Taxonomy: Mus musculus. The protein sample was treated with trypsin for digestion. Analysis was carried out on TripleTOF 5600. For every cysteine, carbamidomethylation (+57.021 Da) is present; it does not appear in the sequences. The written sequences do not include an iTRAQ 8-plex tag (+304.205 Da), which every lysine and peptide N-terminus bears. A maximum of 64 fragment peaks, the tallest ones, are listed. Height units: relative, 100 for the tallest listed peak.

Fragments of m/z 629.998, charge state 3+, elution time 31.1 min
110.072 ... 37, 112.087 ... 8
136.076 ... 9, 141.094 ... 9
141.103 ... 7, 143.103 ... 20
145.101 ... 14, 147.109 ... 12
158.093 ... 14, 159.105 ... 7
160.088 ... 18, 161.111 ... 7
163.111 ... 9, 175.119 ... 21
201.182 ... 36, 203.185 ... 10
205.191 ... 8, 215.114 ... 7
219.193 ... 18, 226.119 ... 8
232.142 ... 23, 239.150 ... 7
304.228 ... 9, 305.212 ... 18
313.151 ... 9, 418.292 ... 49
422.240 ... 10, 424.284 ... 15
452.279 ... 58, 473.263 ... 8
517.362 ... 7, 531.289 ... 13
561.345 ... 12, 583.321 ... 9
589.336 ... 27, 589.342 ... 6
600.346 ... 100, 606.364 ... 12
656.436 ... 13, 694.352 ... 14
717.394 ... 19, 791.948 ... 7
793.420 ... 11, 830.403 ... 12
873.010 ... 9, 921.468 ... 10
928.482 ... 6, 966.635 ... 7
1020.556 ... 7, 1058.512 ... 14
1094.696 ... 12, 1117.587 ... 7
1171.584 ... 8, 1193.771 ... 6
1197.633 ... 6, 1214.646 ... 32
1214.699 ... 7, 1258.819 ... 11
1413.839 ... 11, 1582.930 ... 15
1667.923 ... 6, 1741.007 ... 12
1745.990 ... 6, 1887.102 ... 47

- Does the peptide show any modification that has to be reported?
  No, none.

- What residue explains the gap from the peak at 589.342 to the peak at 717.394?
  Observed 128.052, residue mass 128.059, matched to glutamine (Q).

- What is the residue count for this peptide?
  A total of 13 residues.

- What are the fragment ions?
  y(1) +R (175.119), y(5) (600.346), y(7) +DD (830.403), y(9) +DI (1058.512), y(10) +L (1171.584), b(1) +F (452.279), b(2) +H (589.342), b(3) +Q (717.394), b(5)^2+ +LD (473.263), y(1)-NH3 (158.093), y(5)-NH3 (583.321), b(5)-NH3 (928.482), a(1) (424.284), a(2) (561.345), internal PQS (313.151), imm(H) (110.072), imm(R-NH3) (112.087), intact tag (305.212)

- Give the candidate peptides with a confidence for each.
  - FHQLDIDDPQSIR, high, 99%